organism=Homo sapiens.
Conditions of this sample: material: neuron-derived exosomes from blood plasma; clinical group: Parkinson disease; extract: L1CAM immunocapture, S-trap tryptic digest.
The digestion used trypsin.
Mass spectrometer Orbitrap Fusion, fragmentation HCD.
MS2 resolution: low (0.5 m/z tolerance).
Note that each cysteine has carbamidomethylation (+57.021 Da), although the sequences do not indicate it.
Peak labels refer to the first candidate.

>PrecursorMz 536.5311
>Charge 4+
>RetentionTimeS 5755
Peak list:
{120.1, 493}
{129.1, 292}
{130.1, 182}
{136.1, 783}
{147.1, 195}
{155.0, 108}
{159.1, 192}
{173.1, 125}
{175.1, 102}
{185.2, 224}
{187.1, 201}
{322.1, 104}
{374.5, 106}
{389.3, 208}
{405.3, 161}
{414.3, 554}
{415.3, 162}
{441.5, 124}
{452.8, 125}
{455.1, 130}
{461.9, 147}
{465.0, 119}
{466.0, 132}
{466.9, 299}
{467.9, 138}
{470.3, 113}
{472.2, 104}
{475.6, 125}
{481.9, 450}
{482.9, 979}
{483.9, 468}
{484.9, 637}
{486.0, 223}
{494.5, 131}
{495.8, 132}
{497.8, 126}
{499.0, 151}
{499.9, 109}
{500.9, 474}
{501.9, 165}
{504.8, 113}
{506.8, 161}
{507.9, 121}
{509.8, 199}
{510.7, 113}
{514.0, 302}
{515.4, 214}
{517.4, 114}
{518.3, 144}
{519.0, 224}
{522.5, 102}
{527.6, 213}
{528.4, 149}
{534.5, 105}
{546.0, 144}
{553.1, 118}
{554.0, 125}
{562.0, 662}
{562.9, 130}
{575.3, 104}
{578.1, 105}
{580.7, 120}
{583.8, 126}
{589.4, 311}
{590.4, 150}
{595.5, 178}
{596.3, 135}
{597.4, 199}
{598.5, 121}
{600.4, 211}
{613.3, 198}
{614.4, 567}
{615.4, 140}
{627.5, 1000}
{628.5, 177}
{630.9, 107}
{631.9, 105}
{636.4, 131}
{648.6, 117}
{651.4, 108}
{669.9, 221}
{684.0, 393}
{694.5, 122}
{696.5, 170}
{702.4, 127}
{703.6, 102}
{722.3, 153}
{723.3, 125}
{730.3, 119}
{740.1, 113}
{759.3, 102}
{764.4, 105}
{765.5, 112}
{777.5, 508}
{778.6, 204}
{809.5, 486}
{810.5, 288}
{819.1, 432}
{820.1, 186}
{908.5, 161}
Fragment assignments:
- immonium F, 120.1
- immonium Y, 136.1
- y1, 147.1
- y4, 414.3
- y4 isotope, 415.3
- y5, 527.6
- b10^2, 562.0
- y11^2 or y6-NH3, 597.4
- y6, 614.4
- y6 isotope, 615.4
- b11^2, 627.5
- b12^2, 684.0
- b13^2, 765.5
- y7, 777.5
- y7 isotope, 778.6
Rank 1: KSHEFHAIN[Deamidated]GMIYSLPGLK
Match confidence: 0.90
PTMs: deamidation on N9
Formula: C98H151N25O27S
Calculated mass: 2142.0932 Da
Backbone bonds with an ion: 7 of 18
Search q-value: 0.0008
Protein: Coagulation factor V (F5, P12259)
Protein positions: 1801-1819
Stretches of unproven order: K1-G10, P16-L18